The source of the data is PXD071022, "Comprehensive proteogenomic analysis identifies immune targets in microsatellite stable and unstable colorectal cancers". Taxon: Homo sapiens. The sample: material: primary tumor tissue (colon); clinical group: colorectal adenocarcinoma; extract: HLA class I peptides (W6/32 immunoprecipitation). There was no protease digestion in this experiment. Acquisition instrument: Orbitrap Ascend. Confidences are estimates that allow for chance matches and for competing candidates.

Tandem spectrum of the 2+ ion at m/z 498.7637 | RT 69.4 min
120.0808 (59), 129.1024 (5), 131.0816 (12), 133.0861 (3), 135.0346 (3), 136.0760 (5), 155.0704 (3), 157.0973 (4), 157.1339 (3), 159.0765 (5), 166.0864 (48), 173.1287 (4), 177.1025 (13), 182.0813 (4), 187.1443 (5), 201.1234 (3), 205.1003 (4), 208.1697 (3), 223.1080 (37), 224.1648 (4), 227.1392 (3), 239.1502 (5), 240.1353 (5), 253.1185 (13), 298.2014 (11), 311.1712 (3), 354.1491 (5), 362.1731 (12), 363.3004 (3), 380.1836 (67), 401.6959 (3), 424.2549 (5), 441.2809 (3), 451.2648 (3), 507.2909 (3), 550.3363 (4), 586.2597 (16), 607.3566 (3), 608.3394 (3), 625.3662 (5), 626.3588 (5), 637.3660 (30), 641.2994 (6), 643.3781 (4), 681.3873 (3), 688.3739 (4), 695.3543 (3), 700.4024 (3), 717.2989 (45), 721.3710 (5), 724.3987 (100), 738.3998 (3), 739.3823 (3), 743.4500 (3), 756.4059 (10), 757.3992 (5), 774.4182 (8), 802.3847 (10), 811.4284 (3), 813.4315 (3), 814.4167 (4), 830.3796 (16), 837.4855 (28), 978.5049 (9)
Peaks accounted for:
- imm F, 120.08
- y1, 166.09
- y2, 223.11
- b2-H2O, 239.15
- b2-NH3, 240.14
- b3-NH3, 311.17
- y3, 354.15
- b4-NH3, 424.25
- b4, 441.28
- b6-H2O, 625.37
- b6, 643.38
- b7-H2O, 756.41
- b7-NH3, 757.40
- b7, 774.42
- b8-H2O, 813.43
- b8-NH3, 814.42
Best candidate: QKALTTMGF [0.99]
Chemical formula: C44H73N11O13S; Calculated monoisotopic mass: 995.5110 Da; Mass error: +1.8 ppm; Intensity explained: 29%; Backbone bonds with an ion: 4 of 8; Source protein: Sorcin (SRI, P30626); Residues: 126-134; Organism: Homo sapiens
Probably mixed in: SAISSVRLY [z=2] - b2 159.08, y1 182.08, y3 451.26, y4 550.34, y5 637.37, y6 724.40, y7 837.49